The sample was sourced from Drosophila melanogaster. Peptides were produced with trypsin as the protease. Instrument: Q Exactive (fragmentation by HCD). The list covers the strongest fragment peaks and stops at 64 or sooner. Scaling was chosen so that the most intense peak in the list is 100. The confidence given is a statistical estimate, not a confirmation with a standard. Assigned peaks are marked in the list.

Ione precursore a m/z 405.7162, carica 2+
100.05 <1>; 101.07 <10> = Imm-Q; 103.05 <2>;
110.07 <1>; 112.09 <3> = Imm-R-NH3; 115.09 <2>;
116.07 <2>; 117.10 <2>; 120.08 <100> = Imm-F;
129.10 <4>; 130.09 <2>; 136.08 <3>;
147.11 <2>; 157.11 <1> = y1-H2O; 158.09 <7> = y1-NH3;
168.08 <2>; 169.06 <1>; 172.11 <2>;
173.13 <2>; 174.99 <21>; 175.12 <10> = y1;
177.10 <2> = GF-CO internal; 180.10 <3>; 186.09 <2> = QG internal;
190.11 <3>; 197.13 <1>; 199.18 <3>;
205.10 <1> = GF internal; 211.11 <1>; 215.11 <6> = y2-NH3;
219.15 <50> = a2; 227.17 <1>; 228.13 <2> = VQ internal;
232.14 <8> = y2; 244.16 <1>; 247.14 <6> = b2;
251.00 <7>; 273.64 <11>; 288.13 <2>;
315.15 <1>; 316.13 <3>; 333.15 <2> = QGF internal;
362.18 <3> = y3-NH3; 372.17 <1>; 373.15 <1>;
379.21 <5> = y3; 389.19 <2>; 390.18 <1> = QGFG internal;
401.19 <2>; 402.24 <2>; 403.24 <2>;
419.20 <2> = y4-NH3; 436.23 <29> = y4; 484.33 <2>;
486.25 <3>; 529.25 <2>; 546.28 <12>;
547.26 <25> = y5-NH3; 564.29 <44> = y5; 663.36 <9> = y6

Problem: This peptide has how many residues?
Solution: Its length is 7 residues.

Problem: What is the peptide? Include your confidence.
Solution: FVQGFGR
Confidence: 0.99

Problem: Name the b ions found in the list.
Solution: b2.

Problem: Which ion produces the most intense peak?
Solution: m/z 120.08, ion Imm-F, the immonium ion of phenylalanine.

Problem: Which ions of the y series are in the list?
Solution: y1, y2, y3, y4, y5 and y6.